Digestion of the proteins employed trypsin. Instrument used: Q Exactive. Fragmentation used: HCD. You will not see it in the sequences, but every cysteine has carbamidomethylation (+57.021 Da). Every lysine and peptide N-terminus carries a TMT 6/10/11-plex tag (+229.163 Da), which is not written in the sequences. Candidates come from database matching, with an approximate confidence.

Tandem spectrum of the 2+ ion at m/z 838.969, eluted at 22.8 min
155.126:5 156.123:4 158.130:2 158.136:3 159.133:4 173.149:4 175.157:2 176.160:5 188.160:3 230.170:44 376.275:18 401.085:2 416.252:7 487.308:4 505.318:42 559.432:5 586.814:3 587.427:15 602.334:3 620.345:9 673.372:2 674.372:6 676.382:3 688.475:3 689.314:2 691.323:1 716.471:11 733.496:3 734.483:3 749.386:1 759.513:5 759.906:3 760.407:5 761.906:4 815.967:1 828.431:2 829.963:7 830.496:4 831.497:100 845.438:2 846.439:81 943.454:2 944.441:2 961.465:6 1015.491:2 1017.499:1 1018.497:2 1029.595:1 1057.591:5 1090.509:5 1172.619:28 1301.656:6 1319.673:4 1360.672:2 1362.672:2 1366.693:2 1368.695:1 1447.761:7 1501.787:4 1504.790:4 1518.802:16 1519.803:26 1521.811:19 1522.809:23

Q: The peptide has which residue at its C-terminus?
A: Lysine, written K.

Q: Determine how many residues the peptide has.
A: It contains 8 residues.

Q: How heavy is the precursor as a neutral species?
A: Computed: 1675.923 Da. Method: (m/z − 1.00728) × 2.

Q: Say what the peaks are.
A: 230.17 -> cleaved tag, 376.28 -> y1, 487.31 -> y2-H2O, 505.32 -> y2, 559.43 -> a1, 586.81 -> b6^2, 587.43 -> b1, 602.33 -> y3-H2O, 620.35 -> y3, 688.48 -> a2, 716.47 -> b2, 749.39 -> y4, 828.43 -> y5-H2O, 829.96 -> p-H2O^2, 831.50 -> b3, 846.44 -> y5, 943.45 -> y6-H2O, 944.44 -> y6-NH3, 961.47 -> y6, 1029.60 -> a5, 1057.59 -> b5, 1090.51 -> y7, 1172.62 -> b6, 1301.66 -> b7

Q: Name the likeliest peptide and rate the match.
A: KEDPEDEK
Conf.: confident, 99%

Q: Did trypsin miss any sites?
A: The sequence shows 1: after K1.

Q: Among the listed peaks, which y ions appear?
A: y1, y2, y3, y4, y5, y6 and y7.

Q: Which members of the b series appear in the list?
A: b1, b2, b3, b5, b6 and b7.

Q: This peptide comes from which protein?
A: Calpastatin (Cast, P27321), residues 450 to 457.